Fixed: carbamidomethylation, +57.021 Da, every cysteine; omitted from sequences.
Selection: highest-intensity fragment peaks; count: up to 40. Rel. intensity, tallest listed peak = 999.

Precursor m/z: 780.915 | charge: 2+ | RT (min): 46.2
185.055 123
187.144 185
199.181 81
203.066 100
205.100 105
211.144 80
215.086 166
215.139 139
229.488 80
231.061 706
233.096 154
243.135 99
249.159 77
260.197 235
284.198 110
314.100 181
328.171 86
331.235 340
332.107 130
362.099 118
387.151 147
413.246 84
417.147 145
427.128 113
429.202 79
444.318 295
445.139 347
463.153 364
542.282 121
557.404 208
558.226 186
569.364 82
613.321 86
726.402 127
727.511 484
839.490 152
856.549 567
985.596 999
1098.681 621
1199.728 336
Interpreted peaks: internal TL-CO = 187.144, a(2)+ = 203.066, internal MT-CO = 205.100, internal MT-H2O = 215.086, internal TL = 215.139, b(2)+ = 231.061, internal MT = 233.096, internal LE = 243.135, y(2)+ = 260.197, internal GLL = 284.198, y(3)+ = 331.235, b(3)+ = 362.099, internal LEEG = 429.202, y(4)+ = 444.318, b(4)-H2O+ = 445.139, b(4)+ = 463.153, y(5)+ = 557.404, b(5)-H2O+ = 558.226, y(7)+ = 727.511, y(8)+ = 856.549, y(9)+ = 985.596, y(10)+ = 1098.681, y(11)+ = 1199.728
What it could be:
1. N[Deamidated]DMTLEEGLLLALK	0.98
Modified residues: deamidation on N1
Calculated mass: 1559.8117 Da
Explained intensity: 79%
Backbone bonds with an ion: 10 of 13

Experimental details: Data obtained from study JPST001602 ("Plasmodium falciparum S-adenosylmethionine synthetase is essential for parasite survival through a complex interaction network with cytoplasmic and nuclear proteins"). The study characterises S-adenosylmethionine synthetase (PfSAMS) of Plasmodium falciparum with a conditional knockdown and proximity-dependent biotin identification (BioID). Parasite lines expressing PfSAMS fused to GFP-BirA were biotin-labelled, and biotinylated proteins from schizonts or gametocytes were enriched on streptavidin and compared with controls to define the PfSAMS interaction network. Experimental condition: organism: Plasmodium falciparum; strain: NF54; extract: streptavidin pull-down of biotinylated proteins; method: nanoLC-MS/MS Orbitrap Exploris 480 DDA positive mode. The proteins were cleaved with trypsin. Fragmentation | HCD.